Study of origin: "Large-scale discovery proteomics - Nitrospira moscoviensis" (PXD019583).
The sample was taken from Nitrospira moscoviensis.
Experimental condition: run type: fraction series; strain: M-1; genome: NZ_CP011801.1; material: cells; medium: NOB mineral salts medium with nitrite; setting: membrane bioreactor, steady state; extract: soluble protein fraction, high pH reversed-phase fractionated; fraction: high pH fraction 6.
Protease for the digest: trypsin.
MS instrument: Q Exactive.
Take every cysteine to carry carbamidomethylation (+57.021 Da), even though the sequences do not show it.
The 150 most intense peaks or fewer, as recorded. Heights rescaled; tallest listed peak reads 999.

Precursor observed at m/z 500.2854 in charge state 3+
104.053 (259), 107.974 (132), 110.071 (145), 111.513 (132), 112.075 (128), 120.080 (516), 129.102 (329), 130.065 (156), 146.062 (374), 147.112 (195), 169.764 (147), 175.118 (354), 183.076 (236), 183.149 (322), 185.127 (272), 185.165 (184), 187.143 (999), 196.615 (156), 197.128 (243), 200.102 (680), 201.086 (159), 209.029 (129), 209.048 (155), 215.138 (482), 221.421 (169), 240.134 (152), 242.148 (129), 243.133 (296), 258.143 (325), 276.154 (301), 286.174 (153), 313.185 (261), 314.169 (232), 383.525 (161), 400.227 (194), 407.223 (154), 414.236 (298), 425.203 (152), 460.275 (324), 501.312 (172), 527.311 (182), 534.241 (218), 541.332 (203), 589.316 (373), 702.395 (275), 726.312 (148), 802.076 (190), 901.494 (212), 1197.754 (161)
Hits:
#1 TLAQLAAQLEAIEK (high, 99%)
PTMs: none | Theoretical neutral mass: 1497.8403 Da | Precursor error: -3.9 ppm | Bonds covered: 10 of 13 | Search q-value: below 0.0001 | Source protein: Uncharacterized protein (NITMOv2_0736, A0A0K2G984) | Position in protein: 284-297 | Species: Nitrospira moscoviensis
What each peak is: 147.112 (y1) | 276.154 (y2) | 460.275 (y4) | 589.316 (y5) | 702.395 (y6) | 901.494 (y8) | 215.138 (b2) | 286.174 (b3) | 414.236 (b4) | 527.311 (b5) | 129.102 (y1-H2O) | 258.143 (y2-H2O) | 130.065 (y2-NH3++) | 407.223 (y7-NH3++) | 197.128 (b2-H2O) | 187.143 (a2) | 313.185 (int(LAQ)) | 314.169 (int(LEA))